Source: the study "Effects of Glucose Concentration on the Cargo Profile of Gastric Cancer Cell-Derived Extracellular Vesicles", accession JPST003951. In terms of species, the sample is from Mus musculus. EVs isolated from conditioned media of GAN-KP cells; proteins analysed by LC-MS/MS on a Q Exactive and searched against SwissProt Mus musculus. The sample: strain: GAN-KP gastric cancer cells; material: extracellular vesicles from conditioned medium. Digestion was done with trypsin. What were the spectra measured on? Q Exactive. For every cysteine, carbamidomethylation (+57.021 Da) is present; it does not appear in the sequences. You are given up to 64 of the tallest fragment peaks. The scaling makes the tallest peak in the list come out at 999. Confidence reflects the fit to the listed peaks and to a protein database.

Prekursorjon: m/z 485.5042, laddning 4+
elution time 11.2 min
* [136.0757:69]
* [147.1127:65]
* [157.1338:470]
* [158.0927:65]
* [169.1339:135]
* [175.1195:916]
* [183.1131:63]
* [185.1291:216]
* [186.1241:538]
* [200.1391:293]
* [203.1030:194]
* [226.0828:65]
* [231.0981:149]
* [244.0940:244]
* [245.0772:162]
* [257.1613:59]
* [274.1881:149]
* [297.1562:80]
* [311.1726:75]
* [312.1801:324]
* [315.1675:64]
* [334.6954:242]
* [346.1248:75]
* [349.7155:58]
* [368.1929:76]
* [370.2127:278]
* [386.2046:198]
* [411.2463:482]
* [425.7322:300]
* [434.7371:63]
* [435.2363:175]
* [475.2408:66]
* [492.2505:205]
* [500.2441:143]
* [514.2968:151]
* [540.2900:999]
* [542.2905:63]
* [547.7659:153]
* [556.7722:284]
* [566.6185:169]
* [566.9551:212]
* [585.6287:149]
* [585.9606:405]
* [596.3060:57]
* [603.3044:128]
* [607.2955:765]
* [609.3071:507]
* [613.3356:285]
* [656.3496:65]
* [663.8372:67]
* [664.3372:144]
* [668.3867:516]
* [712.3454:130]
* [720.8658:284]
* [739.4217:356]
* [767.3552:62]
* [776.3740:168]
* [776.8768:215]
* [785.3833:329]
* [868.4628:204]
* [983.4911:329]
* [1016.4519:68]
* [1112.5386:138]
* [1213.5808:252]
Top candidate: LAGKENITEDEAKEVHR
Estimated probability: 99%
Other contenders: none in contention
Calculated mass: 1937.9807 Da
Precursor error: +3.6 ppm
Explained intensity: 85%
Cleavages seen: 16 of 16
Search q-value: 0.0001
From protein: BRO1 domain-containing protein BROX (Brox, Q8K2Q7)
Position in protein: 129-145
Organism: Mus musculus
Measured neutral mass: 1937.988 Da
Order taken from the database: none
Peak identities: 175.12 y1 | 312.18 y2 | 411.25 y3 | 540.29 y4 | 668.39 y5 | 334.70 y5++ | 739.42 y6 | 370.21 y6++ | 868.46 y7 | 434.74 y7++ | 983.49 y8 | 492.25 y8++ | 1112.54 y9 | 556.77 y9++ | 1213.58 y10 | 607.30 y10++ | 663.84 y11++ | 720.87 y12++ | 785.38 y13++ | 566.62 y14+++ | 585.63 y15+++ | 609.31 y16+++ | 185.13 b2 | 613.34 b6 | 158.09 y1-NH3 | 425.73 y7-H2O++ | 547.77 y9-H2O++ | 712.35 y12-NH3++ | 776.37 y13-H2O++ | 776.88 y13-NH3++ | 596.31 b6-NH3 | 157.13 a2 | 186.12 internal-GK | 200.14 internal-AK | 203.10 internal-TE-CO | 226.08 internal-EN-H2O | 231.10 internal-TE | 244.09 internal-EN | 245.08 internal-ED | 257.16 internal-AGK | 297.16 internal-GKE-H2O | 315.17 internal-GKE | 346.12 internal-TED | 386.20 internal-AGKE | 566.96 y14+++ isotope